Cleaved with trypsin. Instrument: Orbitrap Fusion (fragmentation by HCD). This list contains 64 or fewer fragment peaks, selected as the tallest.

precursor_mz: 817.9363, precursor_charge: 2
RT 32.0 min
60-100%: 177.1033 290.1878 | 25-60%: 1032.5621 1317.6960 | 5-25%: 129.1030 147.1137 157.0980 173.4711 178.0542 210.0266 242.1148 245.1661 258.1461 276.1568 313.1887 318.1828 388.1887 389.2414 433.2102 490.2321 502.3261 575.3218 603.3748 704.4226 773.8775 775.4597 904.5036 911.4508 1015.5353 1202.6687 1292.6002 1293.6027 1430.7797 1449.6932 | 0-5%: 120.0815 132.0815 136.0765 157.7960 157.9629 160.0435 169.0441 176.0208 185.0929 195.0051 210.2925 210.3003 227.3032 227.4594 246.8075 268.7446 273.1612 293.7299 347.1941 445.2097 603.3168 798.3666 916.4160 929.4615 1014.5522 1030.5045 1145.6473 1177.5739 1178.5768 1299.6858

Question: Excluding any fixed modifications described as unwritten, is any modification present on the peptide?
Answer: Yes, it is modified: carbamidomethylation on the N-terminus.

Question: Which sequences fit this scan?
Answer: {"[+57.0215]-FIDGIQEATTLIEK": 0.85}

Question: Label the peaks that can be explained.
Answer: 120.0815 (imm(F)), 129.1030 (y1-H2O), 147.1137 (y1), 177.1033 (a1), 258.1461 (y2-H2O), 276.1568 (y2), 290.1878 (a2), 318.1828 (b2), 389.2414 (y3), 433.2102 (b3), 490.2321 (b4), 502.3261 (y4), 575.3218 (a5), 603.3168 (b5), 603.3748 (y5), 704.4226 (y6), 775.4597 (y7), 904.5036 (y8), 1014.5522 (y9-H2O), 1015.5353 (y9-NH3), 1032.5621 (y9), 1145.6473 (y10), 1202.6687 (y11), 1299.6858 (y12-H2O), 1317.6960 (y12), 1430.7797 (y13)

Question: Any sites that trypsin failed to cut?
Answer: No, none.

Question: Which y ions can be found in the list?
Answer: y1, y2, y3, y4, y5, y6, y7, y8, y9, y10, y11, y12 and y13.

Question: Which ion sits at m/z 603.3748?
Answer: Assignment for m/z 603.3748: y5, i.e. the last 5 residues (TLIEK), charge 1+.